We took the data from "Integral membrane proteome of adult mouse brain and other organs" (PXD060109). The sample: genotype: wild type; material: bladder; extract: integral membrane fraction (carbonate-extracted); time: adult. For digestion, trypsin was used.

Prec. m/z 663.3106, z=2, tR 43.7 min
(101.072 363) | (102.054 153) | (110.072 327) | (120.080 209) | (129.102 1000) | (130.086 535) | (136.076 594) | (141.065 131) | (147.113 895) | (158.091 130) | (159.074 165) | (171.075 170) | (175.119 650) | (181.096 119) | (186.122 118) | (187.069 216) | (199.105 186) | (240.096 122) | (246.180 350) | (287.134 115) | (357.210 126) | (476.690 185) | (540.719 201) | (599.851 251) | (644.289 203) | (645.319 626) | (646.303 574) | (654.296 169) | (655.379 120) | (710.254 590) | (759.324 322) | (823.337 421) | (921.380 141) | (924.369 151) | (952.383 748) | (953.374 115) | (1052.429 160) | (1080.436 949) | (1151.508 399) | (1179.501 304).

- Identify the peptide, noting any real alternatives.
  YC[Carbamidomethyl]RDDIEQVK
Estimated probability: 0.99
Alternatives: none found

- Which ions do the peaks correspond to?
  [(101.072, "imm Q"), (102.054, "imm E"), (129.102, "y1-18"), (130.086, "y1-17"), (136.076, "imm Y"), (147.113, "y1"), (246.180, "y2"), (357.210, "y3-17"), (476.690, "b7^2+"), (540.719, "b8^2+"), (654.296, "p-18^2+"), (710.254, "b5"), (823.337, "b6"), (952.383, "b7"), (1080.436, "b8"), (1151.508, "a9"), (1179.501, "b9")]